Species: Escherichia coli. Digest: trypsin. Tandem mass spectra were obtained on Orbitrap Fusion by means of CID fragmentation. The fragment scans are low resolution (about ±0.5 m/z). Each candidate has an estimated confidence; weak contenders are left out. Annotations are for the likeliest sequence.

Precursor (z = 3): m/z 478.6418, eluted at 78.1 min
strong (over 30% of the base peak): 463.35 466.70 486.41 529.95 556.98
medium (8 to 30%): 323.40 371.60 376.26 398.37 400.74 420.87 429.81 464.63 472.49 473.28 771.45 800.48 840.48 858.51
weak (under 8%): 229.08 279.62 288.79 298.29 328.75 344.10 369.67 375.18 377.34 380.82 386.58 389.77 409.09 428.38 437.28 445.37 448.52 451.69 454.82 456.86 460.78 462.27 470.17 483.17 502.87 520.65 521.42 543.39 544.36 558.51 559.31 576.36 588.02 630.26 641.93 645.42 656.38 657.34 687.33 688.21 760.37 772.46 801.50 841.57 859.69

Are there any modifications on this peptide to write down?
Yes. Reportable: a TMT 6/10/11-plex tag on the N-terminus and a TMT 6/10/11-plex tag on K9.

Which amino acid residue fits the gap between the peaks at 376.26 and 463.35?
Measured gap 87.09 versus residue mass 87.03: a match to serine (S).

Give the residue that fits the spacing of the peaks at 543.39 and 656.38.
A residue mass of 113.08, that of leucine or isoleucine (L/I), matches the observed gap of 112.99.

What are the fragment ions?
463.35: y2, 529.95: b8++, 486.41: b7++, 376.26: y1, 840.48: b6-H2O, 420.87: b6-H2O++, 858.51: b6, 429.81: b6++, 323.40: y4-H2O++, 771.45: b5, 543.39: b3, 559.31: y3-NH3, 841.57: b6-H2O isotope, 656.38: b4, 328.75: b4++, 859.69: b6 isotope, 657.34: b4 isotope, 772.46: b5 isotope, 645.42: y4-H2O, 544.36: b3 isotope

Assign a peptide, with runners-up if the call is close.
[TMT6plex]-LTVLDSLSK[TMT6plex]
ID confidence: 0.99
Competing matches: none in contention

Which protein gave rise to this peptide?
Phosphoglycerate kinase (pgk, Q8XD03), residues 198 to 206.

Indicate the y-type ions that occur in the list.
y1 and y2.

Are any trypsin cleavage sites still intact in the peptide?
Zero missed sites.

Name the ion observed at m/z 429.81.
Peak m/z 429.81 -> b6++: the first 6 residues (LTVLDS), charge 2+.